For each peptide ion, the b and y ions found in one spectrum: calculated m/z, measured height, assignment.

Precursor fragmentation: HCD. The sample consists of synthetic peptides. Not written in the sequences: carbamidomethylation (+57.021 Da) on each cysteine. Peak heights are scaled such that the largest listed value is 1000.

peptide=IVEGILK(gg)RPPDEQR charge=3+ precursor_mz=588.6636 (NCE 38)
175.12  200 "y1"
213.16  190 "b2"
303.18  330 "y2"
371.18  20 "y6++"
399.22  30 "b4"
432.22  390 "y3"
449.23  70 "y7++"
547.25  20 "y4"
570.30  110 "y8++"
626.84  150 "y9++"
644.30  50 "y5"
683.38  70 "y10++"
711.89  540 "y11++"
741.35  430 "y6"
776.42  1000 "y12++"
825.95  340 "y13++"

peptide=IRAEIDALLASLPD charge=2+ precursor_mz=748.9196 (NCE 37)
231.10  1000 "y2"
344.18  30 "y3"
385.21  60 "b7++"
441.76  50 "b8++"
470.27  30 "b4"
498.30  20 "b9++"
583.36  20 "b5"
698.38  200 "b6"
769.42  270 "b7"
882.50  500 "b8"
995.59  80 "b9"
1066.63  50 "b10"
1153.66  150 "b11"
1266.74  70 "b12"

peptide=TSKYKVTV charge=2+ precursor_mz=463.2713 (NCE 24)
118.09  160 "y1"
189.09  450 "b2"
219.13  890 "y2"
317.18  100 "b3"
318.20  70 "y3"
354.21  80 "b6++"
369.23  1000 "y6++"
404.73  970 "b7++"
412.75  710 "y7++"
446.30  150 "y4"
480.25  150 "b4"
608.34  180 "b5"
609.36  800 "y5"
707.41  760 "b6"
737.46  640 "y6"
808.46  140 "b7"
824.49  120 "y7"